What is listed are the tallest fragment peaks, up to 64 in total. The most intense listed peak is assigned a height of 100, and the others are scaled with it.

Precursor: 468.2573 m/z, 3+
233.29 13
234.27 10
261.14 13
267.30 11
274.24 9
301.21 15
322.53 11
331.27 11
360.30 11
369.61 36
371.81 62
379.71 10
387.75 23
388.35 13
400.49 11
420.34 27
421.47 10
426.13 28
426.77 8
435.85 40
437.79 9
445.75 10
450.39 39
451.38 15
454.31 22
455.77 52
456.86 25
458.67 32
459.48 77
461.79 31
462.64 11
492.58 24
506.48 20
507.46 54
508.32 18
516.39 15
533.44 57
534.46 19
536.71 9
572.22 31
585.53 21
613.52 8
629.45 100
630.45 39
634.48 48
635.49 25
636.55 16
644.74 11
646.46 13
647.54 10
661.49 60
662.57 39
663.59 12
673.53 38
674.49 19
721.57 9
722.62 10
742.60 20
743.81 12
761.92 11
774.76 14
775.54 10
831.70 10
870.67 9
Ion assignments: 371.81 -> b_6 2+, 661.49 -> y_5, 533.44 -> y_4, 435.85 -> b_7 2+, 420.34 -> y_3, 492.58 -> b_8 2+, 387.75 -> y_6 2+, 585.53 -> b_9 2+, 742.60 -> b_6, 534.46 -> y_4 M+1, 516.39 -> b_4 or y_4-NH3, 331.27 -> y_5 2+, 421.47 -> y_3 M+1
Top hit: KEEEILQLWSK, 0.99
Mods: none
Matched intensity: 26%
Bonds covered: 5 of 10

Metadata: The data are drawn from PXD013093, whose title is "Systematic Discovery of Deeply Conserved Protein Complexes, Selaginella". Source organism: Selaginella moellendorffii. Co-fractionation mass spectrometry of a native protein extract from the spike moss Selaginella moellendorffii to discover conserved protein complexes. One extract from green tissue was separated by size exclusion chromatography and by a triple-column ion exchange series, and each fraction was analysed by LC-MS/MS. Experimental condition: run type: fraction series; material: green tissue; extract: native protein extract, size exclusion chromatography; fraction: SEC fraction 06. Digestion: trypsin. Acquisition was done on Orbitrap Fusion Lumos. Expect fragment mass errors of up to 0.5 m/z.